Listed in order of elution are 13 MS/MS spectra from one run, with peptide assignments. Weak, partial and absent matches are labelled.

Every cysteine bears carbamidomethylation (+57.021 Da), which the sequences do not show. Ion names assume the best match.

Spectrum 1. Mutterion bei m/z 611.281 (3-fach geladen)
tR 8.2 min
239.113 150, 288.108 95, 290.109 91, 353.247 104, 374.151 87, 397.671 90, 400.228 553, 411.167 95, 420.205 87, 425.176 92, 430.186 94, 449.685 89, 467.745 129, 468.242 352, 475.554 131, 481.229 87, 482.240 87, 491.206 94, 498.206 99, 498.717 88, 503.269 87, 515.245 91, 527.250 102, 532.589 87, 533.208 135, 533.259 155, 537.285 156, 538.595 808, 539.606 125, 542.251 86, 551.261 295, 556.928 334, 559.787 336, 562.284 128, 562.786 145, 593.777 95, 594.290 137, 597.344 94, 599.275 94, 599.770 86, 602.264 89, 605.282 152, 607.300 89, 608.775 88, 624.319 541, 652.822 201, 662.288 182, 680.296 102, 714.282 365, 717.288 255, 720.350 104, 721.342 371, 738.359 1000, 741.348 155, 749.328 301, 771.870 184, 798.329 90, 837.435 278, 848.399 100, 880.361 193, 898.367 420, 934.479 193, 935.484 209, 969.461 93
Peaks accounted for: y(6) 738.359, y(15)^3 538.595, y(3) 400.228, y(5) 624.319, b(8) 898.367, y(13)^2 721.342, b(6) 714.282, y(10)^2 559.787, y(7) 837.435, y(8) 13C 935.484, y(12)^2 652.822, y(8) 934.479, b(8)-H2O 880.361, y(14)^2 771.870, y(4) 537.285, prec-H2O^3 605.282, internal-TH 239.113, y(8)^2 467.745, y(6)-H2O 720.350, b(9)^2 498.206, internal-THGE 425.176, b(2) 290.109, b(8)^2 449.685
Rank 1: W(diox)ATHGEPSPVNSHPQR
Conf.: highly likely, 85%

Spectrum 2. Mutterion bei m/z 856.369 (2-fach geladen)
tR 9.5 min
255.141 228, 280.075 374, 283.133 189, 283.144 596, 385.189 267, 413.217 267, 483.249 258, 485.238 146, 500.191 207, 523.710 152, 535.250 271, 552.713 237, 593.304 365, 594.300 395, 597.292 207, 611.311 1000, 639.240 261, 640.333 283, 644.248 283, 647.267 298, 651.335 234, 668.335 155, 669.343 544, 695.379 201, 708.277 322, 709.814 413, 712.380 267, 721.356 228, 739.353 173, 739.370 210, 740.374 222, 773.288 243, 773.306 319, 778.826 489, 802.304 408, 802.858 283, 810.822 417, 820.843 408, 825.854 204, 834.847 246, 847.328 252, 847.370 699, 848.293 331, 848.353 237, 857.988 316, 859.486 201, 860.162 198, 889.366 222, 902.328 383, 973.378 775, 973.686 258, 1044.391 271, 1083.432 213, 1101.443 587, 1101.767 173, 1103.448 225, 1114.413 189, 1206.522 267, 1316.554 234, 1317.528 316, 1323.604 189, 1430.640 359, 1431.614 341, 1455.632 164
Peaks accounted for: b(6) 611.311, y(8) 973.378, prec-H2O^2 847.370, b(3) 283.144, y(10) 1101.443, b(6)-NH3 594.300, y(7) 902.328, b(6)-H2O 593.304, y(6) 773.306, y(5) 644.248, b(5) 483.249, y(12) 1316.554, a(3) 255.141, b(8)-H2O 721.356, y(10)-H2O 1083.432, b(8) 739.370, b(7) 668.335
Rank 1: (+26)-AGQLSQGAAEEDHGCR
Conf.: about even, 40%

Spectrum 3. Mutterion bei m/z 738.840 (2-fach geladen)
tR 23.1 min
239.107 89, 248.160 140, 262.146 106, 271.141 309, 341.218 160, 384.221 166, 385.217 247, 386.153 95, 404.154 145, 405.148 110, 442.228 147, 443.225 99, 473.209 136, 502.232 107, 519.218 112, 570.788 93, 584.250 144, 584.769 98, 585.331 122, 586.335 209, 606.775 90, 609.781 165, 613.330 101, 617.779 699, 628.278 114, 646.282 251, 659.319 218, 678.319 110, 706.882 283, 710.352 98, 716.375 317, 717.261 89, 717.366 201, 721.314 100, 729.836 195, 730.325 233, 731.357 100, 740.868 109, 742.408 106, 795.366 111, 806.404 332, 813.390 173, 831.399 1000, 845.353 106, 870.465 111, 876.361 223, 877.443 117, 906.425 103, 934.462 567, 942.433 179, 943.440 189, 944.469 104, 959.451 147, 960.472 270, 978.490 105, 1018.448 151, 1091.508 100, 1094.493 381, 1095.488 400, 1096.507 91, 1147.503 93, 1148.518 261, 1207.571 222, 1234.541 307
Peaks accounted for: y(7) 831.399, y(11)^2 617.779, y(6) 716.375, y(11) 1234.541, b(6) 646.282, y(3) 385.217, prec-NH3^2 730.325, prec-H2O^2 729.836, y(8)-NH3 13C 943.440, y(8)-NH3 942.433, y(7)-H2O 813.390, y(8) 959.451, internal-SGMQ 404.154, y(2) 248.160, y(5) 585.331, b(6)-H2O 628.278, y(10) 1147.503
Rank 1: LESGMQN(deam)MSIHTK
Conf.: almost certain, 98%

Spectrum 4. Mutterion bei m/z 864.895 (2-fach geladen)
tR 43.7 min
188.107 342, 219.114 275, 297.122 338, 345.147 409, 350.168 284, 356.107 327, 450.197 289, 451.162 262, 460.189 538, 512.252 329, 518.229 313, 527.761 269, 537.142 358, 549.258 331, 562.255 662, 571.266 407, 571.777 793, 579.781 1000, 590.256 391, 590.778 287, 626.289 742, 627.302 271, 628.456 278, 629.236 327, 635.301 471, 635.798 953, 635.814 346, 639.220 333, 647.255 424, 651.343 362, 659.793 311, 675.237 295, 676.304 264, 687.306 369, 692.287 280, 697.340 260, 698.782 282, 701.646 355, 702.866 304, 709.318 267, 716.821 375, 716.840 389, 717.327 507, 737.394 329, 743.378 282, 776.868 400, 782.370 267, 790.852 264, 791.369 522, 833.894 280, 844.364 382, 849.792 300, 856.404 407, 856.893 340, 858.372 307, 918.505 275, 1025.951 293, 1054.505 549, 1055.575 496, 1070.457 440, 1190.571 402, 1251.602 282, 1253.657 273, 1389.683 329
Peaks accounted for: b(13)-H2O^2 626.289, b(11) 1054.505, y(3) 460.189, y(15)^2 791.369, b(13)^2 635.301, b(12)^2 571.266, b(14)^2 716.840, y(2) 297.122, internal-ASQY 450.197, b(13)-H2O 1251.602, b(2) 219.114, b(11)^2 527.761, y(15)-H2O^2 782.370, b(7) 697.340
Rank 1: FAAQAAHQGTASQYFM
Conf.: about even, 60%

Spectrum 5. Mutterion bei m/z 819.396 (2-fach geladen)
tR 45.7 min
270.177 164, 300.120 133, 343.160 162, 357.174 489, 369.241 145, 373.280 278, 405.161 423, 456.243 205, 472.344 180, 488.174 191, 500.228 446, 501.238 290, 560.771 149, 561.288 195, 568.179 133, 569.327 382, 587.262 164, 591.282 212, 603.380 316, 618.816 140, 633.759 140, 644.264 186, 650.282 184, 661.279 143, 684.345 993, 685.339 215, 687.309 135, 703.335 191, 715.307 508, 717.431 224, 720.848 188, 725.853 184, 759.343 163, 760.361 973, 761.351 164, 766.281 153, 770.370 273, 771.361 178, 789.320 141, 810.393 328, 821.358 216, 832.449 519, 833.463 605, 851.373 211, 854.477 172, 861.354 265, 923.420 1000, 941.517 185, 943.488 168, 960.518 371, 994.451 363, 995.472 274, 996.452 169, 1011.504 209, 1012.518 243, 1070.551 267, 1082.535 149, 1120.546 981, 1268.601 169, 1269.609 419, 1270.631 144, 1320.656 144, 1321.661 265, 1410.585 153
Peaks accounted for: y(9) 1120.546, y(13)-NH3^2 760.361, y(7) 832.449, b(5)-H2O 500.228, b(4) 405.161, y(8) 960.518, prec-H2O^2 810.393, y(5) 603.380, y(3) 373.280, y(6) 717.431, y(4) 472.344, y(8)-NH3 943.488, y(9)^2 560.771, y(11) 1320.656, b(7)-NH3 789.320, b(3)-H2O 300.120
Rank 1: TSESLCQN(deam)NMVILK
Conf.: highly likely, 90%
Next best: TSESLCQNN(deam)MVILK, less likely, 5%
Too few site-determining ions to place the modification firmly.

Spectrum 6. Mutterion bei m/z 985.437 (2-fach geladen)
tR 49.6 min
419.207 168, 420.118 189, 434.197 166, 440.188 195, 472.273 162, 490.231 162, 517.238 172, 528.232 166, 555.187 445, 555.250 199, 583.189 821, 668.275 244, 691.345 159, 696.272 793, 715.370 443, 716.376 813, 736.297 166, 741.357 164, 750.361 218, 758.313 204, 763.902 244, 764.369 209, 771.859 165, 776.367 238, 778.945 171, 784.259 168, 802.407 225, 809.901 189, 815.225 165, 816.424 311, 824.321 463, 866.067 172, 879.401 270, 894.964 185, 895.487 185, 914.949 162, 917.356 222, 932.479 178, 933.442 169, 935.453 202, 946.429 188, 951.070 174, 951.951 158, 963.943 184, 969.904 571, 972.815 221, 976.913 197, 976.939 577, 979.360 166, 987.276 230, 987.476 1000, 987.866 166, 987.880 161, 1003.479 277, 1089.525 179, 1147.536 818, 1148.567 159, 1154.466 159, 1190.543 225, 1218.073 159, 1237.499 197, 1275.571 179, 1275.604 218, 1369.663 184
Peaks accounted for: b(4) 583.189, b(5) 696.272, b(6) 824.321, y(6) 715.370, y(7) 816.424, a(5) 668.275, prec-NH3^2 976.913, b(11)-H2O 1237.499, b(3) 420.118, y(13)-H2O 1369.663, y(10) 1089.525, b(10) 1154.466
Rank 1: (+26)-MM(ox)DYLQGSGETPQTDVR
Conf.: less likely, 20%
Next best: (+26)-M(ox)MDYLQGSGETPQTDVR, less likely, 20%
Too few site-determining ions to place the modification firmly.

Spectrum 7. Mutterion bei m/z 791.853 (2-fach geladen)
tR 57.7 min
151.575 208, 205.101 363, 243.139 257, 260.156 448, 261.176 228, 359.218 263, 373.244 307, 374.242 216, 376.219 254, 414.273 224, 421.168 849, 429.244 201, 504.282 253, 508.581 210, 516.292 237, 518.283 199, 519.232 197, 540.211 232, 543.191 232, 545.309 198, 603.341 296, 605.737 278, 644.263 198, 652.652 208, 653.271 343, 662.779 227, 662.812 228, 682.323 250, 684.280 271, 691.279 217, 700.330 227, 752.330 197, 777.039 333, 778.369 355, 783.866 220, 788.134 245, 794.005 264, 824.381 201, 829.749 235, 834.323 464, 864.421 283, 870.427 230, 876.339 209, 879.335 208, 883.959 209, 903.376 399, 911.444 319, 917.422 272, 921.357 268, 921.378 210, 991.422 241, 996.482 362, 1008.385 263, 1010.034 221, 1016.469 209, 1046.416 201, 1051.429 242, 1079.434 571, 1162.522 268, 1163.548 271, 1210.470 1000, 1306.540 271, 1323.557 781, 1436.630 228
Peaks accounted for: b(12) 1210.470, b(4) 421.168, b(13) 1323.557, b(11) 1079.434, b(8) 834.323, y(2) 260.156, b(2) 205.101, y(3) 373.244, b(13)-NH3 1306.540, b(9) 921.357, y(11) 1162.522, b(10) 1008.385, y(4) 504.282, a(11) 1051.429, b(14) 1436.630
Rank 1: GFESPSDNSSAMLLQ
Conf.: almost certain, 99%

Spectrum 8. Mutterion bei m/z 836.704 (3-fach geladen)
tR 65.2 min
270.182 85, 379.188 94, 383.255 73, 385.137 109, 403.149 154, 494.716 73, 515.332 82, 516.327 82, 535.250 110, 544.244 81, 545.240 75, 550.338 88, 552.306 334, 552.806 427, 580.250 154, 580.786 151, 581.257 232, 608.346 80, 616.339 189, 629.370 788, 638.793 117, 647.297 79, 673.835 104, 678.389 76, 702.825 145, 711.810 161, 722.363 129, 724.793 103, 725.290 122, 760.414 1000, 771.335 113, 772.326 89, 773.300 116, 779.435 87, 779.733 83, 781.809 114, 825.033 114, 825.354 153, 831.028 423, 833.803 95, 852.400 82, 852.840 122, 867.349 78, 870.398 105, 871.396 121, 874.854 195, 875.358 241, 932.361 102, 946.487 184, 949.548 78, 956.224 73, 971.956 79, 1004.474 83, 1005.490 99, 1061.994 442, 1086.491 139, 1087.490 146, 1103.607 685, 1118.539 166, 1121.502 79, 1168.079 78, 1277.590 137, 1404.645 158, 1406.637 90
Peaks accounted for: y(6) 760.414, y(5) 629.370, prec-NH3^3 831.028, b(15)^2 13C 875.358, b(15)^2 874.854, y(7) 946.487, y(11)^2 711.810, b(4) 403.149, b(10) 13C 1087.490, b(10) 1086.491, b(13)^2 13C 725.290, b(14)-NH3^2 773.300, b(14)^2 781.809, b(4)-H2O 385.137, b(13)^2 724.793, y(4) 515.332, y(16)^2 971.956
Rank 1: N(deam)GETYNGHLVSCDNWMNINLR
Conf.: highly likely, 85%

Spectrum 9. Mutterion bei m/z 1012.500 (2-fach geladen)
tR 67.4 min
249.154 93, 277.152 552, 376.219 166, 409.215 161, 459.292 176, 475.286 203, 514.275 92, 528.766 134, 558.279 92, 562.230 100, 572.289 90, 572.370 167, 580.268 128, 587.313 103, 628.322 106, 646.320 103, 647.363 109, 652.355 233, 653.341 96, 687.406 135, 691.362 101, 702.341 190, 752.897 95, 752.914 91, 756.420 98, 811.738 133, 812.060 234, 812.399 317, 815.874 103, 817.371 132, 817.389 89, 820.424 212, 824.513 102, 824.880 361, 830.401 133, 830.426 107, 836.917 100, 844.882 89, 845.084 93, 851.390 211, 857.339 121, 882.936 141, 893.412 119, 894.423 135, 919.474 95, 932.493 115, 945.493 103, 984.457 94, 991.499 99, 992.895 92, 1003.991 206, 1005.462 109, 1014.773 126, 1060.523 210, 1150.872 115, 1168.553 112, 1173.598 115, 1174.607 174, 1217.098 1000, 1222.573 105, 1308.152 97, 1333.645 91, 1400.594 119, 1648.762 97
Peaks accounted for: b(2) 277.152, y(14)^2 824.880, b(7) 851.390, y(9) 1060.523, prec-NH3^2 1003.991, b(4) 475.286, y(4) 459.292, y(5) 572.370, b(3) 376.219, y(6) 687.406, y(10) 1173.598, b(10) 1222.573, y(10)^2 587.313, y(14)-H2O^2 815.874, b(6) 691.362, y(14) 1648.762, a(2) 249.154, y(11) 1333.645
Rank 1: LYVVDTCLEEDDLQALK
Conf.: almost certain, 99%

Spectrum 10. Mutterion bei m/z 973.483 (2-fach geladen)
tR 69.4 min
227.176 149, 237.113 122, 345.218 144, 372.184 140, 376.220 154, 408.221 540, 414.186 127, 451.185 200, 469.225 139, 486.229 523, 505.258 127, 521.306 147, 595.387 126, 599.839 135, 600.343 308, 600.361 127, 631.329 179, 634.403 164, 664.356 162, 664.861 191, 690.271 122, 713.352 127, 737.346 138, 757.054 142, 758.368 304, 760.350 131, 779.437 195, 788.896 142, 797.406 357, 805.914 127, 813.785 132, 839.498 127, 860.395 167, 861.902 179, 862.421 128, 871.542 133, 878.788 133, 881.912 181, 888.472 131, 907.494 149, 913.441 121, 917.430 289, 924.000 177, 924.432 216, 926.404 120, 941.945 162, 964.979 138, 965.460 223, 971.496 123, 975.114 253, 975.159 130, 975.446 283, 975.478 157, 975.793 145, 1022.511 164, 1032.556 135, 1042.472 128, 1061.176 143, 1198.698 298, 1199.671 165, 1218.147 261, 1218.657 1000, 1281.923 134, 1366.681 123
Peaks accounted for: y(3) 408.221, b(8) 924.432, y(15)^2 860.395, y(9) 1022.511, y(5) 634.403, b(2) 227.176, y(8) 907.494, y(4) 521.306, prec-NH3^2 964.979, b(7)-NH3 760.350
Rank 1: LLNSGYEFDEGSIIFNK
Conf.: about even, 60%

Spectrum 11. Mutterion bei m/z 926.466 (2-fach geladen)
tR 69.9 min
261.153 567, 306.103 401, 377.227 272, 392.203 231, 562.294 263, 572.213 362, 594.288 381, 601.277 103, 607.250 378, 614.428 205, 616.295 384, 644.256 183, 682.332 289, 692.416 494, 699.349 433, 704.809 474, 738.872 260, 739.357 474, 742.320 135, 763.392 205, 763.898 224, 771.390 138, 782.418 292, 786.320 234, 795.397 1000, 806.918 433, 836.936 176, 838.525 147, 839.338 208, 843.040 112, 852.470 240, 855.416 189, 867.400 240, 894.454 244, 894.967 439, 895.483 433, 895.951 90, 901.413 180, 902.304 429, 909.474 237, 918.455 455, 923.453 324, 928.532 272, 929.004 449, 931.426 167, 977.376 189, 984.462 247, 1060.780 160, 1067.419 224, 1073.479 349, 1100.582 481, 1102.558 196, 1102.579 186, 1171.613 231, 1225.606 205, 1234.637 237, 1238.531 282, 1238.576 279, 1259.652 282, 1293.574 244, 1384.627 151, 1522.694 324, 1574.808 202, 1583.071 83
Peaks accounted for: y(14)^2 795.397, y(10) 1100.582, b(12)^2 704.809, b(4) 594.288, b(10) 1238.531, y(13)^2 738.872, b(7) 867.400, y(11) 1171.613, y(6) 614.428, y(8) 838.525
Rank 1: YVIW(diox)SADM(ox)SHVALLAK
Conf.: highly likely, 90%

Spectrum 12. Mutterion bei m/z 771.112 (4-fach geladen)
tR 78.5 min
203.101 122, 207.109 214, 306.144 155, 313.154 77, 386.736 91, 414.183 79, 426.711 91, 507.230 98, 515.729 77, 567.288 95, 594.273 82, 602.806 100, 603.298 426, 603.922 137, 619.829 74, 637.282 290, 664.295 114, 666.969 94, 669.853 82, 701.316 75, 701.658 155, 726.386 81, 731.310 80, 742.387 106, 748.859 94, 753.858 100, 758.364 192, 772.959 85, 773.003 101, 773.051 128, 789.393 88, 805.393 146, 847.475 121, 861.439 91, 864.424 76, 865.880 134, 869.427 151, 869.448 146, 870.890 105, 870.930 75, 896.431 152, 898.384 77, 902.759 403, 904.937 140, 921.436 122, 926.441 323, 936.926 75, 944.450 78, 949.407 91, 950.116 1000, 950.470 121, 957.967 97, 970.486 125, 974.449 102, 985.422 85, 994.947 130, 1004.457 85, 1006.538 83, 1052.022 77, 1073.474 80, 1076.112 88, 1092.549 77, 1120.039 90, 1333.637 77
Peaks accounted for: b(12)^2 637.282, a(2) 207.109, b(3) 306.144, y(16)-NH3^2 896.431, y(15)^2 869.427, y(14)^2 805.393, y(8) 869.448, y(16)^2 904.937, y(9) 970.486, b(13)-NH3^2 664.295, b(18)-NH3^2 974.449, y(11)^2 602.806, y(8)-NH3^2 426.711, y(20)^2 1120.039, y(12) 1333.637, y(23)^3 864.424
Rank 1: AYAANSHQGQ(deam)MLAQYIESFTQGSIEAHK
Conf.: about even, 50%
Next best: AYAAN(deam)SHQGQMLAQYIESFTQGSIEAHK, less likely, 25%; AYAANSHQ(deam)GQMLAQYIESFTQGSIEAHK, less likely, 5%
Too few site-determining ions to place the modification firmly.

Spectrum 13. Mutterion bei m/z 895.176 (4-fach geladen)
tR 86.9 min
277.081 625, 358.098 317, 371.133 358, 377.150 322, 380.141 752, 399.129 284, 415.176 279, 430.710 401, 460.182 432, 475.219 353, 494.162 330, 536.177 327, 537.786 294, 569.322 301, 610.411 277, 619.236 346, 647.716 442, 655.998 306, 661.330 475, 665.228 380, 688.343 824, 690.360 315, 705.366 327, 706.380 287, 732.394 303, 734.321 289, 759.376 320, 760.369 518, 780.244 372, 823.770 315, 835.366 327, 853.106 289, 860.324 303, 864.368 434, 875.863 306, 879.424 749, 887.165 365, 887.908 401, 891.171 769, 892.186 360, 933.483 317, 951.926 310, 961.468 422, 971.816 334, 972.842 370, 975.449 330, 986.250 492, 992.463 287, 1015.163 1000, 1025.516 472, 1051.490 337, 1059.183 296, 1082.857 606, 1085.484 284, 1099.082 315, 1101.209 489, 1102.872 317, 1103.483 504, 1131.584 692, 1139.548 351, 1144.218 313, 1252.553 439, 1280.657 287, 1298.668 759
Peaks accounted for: y(5) 688.343, y(10) 1131.584, b(2) 277.081, b(19)^2 1103.483, y(29)^3 1101.209, y(17)^3 661.330, b(22)^2 1252.553, y(8) 961.468, y(7)^2 430.710, b(6) 665.228, b(7) 780.244, y(25)^3 971.816, b(5) 536.177, y(6) 759.376, y(24)^3 933.483, y(30)^3 1144.218, y(9)^2 537.786, y(22)^3 853.106
Rank 1: M(ox)EGAMEDLQDTFIVHTIEEIQGLTTAHEQFK
Conf.: about even, 55%
Next best: MEGAM(ox)EDLQDTFIVHTIEEIQGLTTAHEQFK, less likely, 30%
Too few site-determining ions to place the modification firmly.

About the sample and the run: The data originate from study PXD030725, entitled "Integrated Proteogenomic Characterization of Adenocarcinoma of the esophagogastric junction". Sample: Homo sapiens. Sample details: material: esophagogastric junction tissue. Cleavage enzyme: trypsin. The mass spectrometer used for acquisition was autoflex.